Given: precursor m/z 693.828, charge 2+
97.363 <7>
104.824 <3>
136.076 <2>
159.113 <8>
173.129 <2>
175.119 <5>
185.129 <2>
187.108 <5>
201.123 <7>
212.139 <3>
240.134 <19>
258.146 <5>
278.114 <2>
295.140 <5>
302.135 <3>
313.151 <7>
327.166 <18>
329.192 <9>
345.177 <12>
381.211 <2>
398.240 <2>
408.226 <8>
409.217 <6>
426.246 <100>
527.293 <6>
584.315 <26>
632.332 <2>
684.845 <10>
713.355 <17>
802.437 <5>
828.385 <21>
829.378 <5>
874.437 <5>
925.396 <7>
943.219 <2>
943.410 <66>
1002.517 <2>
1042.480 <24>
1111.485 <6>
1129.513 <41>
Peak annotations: y1 (175.119), y3 (329.192), y4 (426.246), y5 (527.293), y6 (584.315), y7 (713.355), y8 (828.385), y9 (943.410), y10 (1042.480), y11 (1129.513), b3 (258.146), b4 (345.177), y4-NH3 (409.217), y9-H2O (925.396), b3-H2O (240.134), b4-H2O (327.166), internal SV-CO (159.113), internal SI-CO (173.129), internal SV (187.108), internal SI (201.123), internal SVD (302.135)
Peptide call: GSISVDDEGTPPGR
Match confidence: confident, 99%
Runners-up: none found
Modified residues: none
Formula: C56H91N17O24
Backbone bonds with an ion: 10 of 13
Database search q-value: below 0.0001
Protein match: Metalloprotease TldD (Pden_4322, A1BA42)
Residues: 304-317
Residues whose order the peaks leave open: G1-I3, P12-G13

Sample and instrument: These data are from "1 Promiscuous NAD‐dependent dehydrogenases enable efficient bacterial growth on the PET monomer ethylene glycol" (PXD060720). Organism of origin: Paracoccus denitrificans SD1. Recorded for this sample: material: cells. The digest was prepared with trypsin. Instrument and fragmentation method: Orbitrap Exploris 480, HCD.